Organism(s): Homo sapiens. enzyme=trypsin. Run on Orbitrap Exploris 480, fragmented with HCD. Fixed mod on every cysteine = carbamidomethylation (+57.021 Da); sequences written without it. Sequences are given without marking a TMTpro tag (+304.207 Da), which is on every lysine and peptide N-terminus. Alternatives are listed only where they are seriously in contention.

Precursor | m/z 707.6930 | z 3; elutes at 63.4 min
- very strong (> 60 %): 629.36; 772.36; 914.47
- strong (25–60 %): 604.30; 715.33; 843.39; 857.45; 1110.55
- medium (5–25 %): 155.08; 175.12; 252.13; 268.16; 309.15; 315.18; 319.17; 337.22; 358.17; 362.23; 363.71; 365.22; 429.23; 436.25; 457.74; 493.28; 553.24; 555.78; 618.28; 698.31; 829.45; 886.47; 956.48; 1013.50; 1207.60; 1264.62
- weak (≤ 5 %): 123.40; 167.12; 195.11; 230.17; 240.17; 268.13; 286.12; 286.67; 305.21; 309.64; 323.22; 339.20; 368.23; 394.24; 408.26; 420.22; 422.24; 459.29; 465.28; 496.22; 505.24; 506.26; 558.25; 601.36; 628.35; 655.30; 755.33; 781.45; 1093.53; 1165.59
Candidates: {"GPP[Oxidation]GPMGPPGLAGPP[Oxidation]GESGR": "75%"}
Precursor neutral mass: 2120.057 Da
What each peak is:
ion	m/z
b4	629.36
b7	914.47
y8	772.36
y12	1110.55
y9	843.39
b6	857.45
y13^2	604.30
y7	715.33
b1	362.23
GPP internal	252.13
y11	1013.50
GP internal	155.08
y6	618.28
a6	829.45
y13	1207.60
y3	319.17
y10	956.48
y7^2	358.17
y14	1264.62
PPGL internal	365.22
PP[Oxidation]GPMG internal	553.24
GPPG internal	309.15
y12^2	555.78
y7-NH3	698.31
PGL internal	268.16
y1	175.12
PPGLAG internal	493.28
a7	886.47
PPGLA internal	436.25
y8-NH3	755.33
b2	459.29
GPM internal	286.12
y5	505.24
whole tag	305.21
a4	601.36
PP[Oxidation]GPM internal	496.22
PP internal	195.11
y6^2	309.64
PP[Oxidation]G internal	268.13
PGLA internal	339.20
y12-NH3	1093.53
b10	1165.59
PP-CO internal	167.12